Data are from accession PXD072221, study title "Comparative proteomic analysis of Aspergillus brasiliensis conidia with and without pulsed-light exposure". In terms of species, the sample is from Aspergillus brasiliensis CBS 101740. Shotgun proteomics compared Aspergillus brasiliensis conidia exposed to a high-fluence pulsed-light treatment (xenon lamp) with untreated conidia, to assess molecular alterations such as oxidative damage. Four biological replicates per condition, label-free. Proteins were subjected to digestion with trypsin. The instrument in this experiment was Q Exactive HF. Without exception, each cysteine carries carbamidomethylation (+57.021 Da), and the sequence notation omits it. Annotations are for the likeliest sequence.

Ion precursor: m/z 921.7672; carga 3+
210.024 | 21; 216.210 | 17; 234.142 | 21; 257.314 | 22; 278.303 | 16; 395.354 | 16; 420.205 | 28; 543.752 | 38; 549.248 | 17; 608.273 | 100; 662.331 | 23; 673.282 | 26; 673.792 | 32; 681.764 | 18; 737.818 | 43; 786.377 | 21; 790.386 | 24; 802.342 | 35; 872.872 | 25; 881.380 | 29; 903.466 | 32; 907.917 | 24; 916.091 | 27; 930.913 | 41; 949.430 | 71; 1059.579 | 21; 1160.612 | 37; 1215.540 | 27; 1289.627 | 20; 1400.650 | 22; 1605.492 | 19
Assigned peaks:
y2 +SK 234.142
y4 +GE 420.205
y5 +E 549.248
y6 +L 662.331
y7 +Q 790.386
y8 +I 903.466
y10 +GV 1059.579
y11 +T 1160.612
y16++ 907.917
b6 673.282
b7 +L 786.377
b8 +Y 949.430
b9++ +H 543.752
b10 +E 1215.540
b10++ 608.273
b11++ +M 673.792
b12++ +Q 737.818
b13++ +E 802.342
b15++ +TG 881.380
b16++ +V 930.913
b15-NH3++ 872.872
precursor-NH3+++ 916.091
Best hit: TREGNDLYHEMQETGVIQLEGESK, 99%
Mods: none | Elemental formula: C115H183N33O44S | Theoretical neutral mass: 2762.2817 Da | Error: -0.7 ppm | Matched intensity: 81% | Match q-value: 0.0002 | From protein: ATP synthase subunit beta (ASPBRDRAFT_228390, A0A1L9UZR1) | Protein's organism: Aspergillus brasiliensis | Precursor neutral mass: 2762.280 Da